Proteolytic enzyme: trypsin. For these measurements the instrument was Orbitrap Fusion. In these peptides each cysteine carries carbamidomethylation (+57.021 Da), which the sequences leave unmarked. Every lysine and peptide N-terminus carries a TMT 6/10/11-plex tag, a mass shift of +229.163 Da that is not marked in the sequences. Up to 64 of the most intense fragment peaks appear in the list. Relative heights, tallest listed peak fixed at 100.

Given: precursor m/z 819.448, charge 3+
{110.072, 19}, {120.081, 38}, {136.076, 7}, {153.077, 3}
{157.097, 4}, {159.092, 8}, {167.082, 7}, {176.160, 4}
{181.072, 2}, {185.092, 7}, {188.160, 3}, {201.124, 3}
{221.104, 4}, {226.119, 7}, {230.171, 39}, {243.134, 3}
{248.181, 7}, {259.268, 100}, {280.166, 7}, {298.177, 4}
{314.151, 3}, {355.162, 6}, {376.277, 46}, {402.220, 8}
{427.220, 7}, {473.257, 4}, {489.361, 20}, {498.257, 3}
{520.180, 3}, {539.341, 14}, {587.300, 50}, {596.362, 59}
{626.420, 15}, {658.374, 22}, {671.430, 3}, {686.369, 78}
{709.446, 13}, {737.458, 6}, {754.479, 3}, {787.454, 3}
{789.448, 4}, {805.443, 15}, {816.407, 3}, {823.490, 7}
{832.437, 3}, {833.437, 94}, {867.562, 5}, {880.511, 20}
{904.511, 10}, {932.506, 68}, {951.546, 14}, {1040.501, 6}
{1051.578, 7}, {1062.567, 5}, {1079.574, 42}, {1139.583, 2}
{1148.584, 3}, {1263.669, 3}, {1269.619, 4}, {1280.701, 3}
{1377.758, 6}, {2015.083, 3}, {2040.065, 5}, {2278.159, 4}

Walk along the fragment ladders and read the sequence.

The precursor's neutral mass is 2455.322 Da, given m/z 819.448 and charge 3+.

Start at 19.018 (water plus a proton) and follow the y series from the C-terminus:
y1 376.277: +357.259 = K(+229.16)
y2 539.341: +163.064 = Y
y3 596.362: +57.021 = G
y4 709.446: +113.084 = L/I
y5 823.490: +114.044 = N
y6 880.511: +57.021 = G
y7 951.546: +71.035 = A
y? 1280.701: +329.155 = an unread stretch
y? 1377.758: +97.057 = P
Intact peptide (MH+) less the final y ion: 1078.57 = an unread stretch

The b ions, taken from the N-terminus, build up from a proton (1.007):
b2 402.220: +401.213 = a mass that would fit D + G, after taking off the terminal +229.16
b3 473.257: +71.037 = A
b4 587.300: +114.043 = N
b5 686.369: +99.069 = V
b6 833.437: +147.068 = F
b7 932.506: +99.069 = V
b8 1079.574: +147.068 = F
b10 1263.669: +184.095 = a mass that would fit P + S

Given the precursor mass, the b ion at 1263.669 and the y ion at 1280.701 break bonds that are 87.03 apart: S
Given the precursor mass, the b ion at 1263.669 and the y ion at 951.546 break bonds that are 242.12 apart: a mass that would fit E + L/I

Partial sequence: {401.213}ANVFVFPS{242.12}AGNLGYK. Read L as L or I.

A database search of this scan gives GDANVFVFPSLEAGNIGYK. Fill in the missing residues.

[TMT6plex]-GD accounts for the 401.213 gap (calc. 401.211).
LE accounts for the 242.12 gap (calc. 242.127).
Peptide mass: 2455.315 Da (calculated).

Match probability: 0.99
Matched peaks: 376.277 y1+, 539.341 y2+, 596.362 y3+, 709.446 y4+, 823.490 y5+, 880.511 y6+, 951.546 y7+, 1280.701 y10+, 1377.758 y11+, 402.220 b2+, 473.257 b3+, 587.300 b4+, 686.369 b5+, 833.437 b6+, 932.506 b7+, 1079.574 b8+, 1263.669 b10+, 816.407 b6-NH3+, 658.374 a5+, 805.443 a6+, 904.511 a7+, 1051.578 a8+, 157.097 int. PS-CO, 167.082 int. PS-H2O, 185.092 int. PS, 201.124 int. SL, 243.134 int. LE, 280.166 int. PSL-H2O, 298.177 int. PSL, 427.220 int. PSLE, 498.257 int. PSLEA, 120.081 immonium F, 136.076 immonium Y, 230.171 whole tag